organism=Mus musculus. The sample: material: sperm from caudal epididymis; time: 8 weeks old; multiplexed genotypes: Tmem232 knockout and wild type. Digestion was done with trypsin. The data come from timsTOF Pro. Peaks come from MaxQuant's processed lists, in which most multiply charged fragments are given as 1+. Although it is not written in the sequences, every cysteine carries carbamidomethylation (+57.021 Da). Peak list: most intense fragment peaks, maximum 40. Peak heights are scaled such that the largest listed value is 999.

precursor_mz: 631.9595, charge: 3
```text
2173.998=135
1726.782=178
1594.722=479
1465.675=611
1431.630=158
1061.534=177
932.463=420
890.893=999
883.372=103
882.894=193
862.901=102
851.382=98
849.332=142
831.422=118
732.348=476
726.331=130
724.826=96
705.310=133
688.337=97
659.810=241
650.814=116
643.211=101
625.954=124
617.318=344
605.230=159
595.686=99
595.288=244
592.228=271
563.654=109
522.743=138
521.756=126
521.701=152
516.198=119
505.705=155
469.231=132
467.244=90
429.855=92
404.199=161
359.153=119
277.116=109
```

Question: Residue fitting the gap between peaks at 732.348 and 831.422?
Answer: Gap: 99.074 | Match: valine (V) | Residue mass: 99.068

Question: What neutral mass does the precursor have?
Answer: In daltons, 1892.857, from (m/z − 1.00728) × 3.

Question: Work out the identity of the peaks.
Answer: 404.199: y3 | 521.756: y9-H2O^2+ | 595.288: y10^2+ | 617.318: y5 | 625.954: precursor-H2O^3+ | 659.810: y11^2+ | 705.310: b6 | 724.826: y12-NH3^2+ | 732.348: y6 | 831.422: y7 | 890.893: y15^2+ | 932.463: y8 | 1465.675: y12 | 1594.722: y13

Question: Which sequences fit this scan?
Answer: IGEEFEEQTVDGRPCK
Match probability: 0.99